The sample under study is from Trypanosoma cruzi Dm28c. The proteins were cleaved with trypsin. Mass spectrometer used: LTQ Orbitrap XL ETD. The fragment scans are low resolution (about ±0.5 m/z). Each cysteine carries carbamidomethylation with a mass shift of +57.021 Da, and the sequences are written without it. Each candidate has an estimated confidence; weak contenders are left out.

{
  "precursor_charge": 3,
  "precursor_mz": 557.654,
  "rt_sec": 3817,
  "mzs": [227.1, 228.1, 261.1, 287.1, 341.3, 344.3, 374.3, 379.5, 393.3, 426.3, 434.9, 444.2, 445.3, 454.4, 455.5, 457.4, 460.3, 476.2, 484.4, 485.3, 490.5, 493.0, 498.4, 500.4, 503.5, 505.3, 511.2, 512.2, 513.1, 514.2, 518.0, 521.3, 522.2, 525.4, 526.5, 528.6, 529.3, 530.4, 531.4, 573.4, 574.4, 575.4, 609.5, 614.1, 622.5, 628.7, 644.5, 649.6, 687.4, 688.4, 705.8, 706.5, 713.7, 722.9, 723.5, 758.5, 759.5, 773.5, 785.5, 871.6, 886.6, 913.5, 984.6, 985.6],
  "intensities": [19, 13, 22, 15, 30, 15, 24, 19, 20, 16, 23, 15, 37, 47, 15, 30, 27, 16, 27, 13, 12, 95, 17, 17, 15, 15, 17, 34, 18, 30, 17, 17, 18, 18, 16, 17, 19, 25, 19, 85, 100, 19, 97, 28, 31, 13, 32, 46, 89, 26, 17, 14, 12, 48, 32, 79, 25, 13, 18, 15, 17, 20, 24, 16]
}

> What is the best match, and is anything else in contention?
IINLPAYQALEAINK
ID confidence: 0.99

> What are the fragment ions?
b(2) = 227.1 | y(2) = 261.1 | b(3) = 341.3 | y(6)^2 = 344.3 | y(3) = 374.3 | b(7)^2 = 393.3 | a(4) = 426.3 | y(4) = 445.3 | b(4) = 454.4 | b(4) M+1 = 455.5 | b(8)^2 = 457.4 | b(9)^2 = 493.0 | y(9)^2 = 525.4 | y(5) = 574.4 | y(5) M+1 = 575.4 | y(11)^2 = 609.5 | b(11)^2 = 614.1 | b(6) = 622.5 | b(12)^2 = 649.6 | y(6) = 687.4 | y(6) M+1 = 688.4 | y(13)^2 = 722.9 | y(7) = 758.5 | y(7) M+1 = 759.5 | b(7) = 785.5 | y(8) = 886.6 | b(8) = 913.5 | b(9) = 984.6 | b(9) M+1 = 985.6

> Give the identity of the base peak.
The peak at m/z 574.4 comes from y(5), that is, the last 5 residues (EAINK), charge 1+.

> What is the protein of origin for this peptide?
Retrotransposon hot spot (RHS) protein (TCDM_02054, V5BNA2), residues 170 to 184.

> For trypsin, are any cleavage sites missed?
None were missed.

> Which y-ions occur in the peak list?
y2, y3, y4, y5, y6, y7, y8, y9, y11 and y13.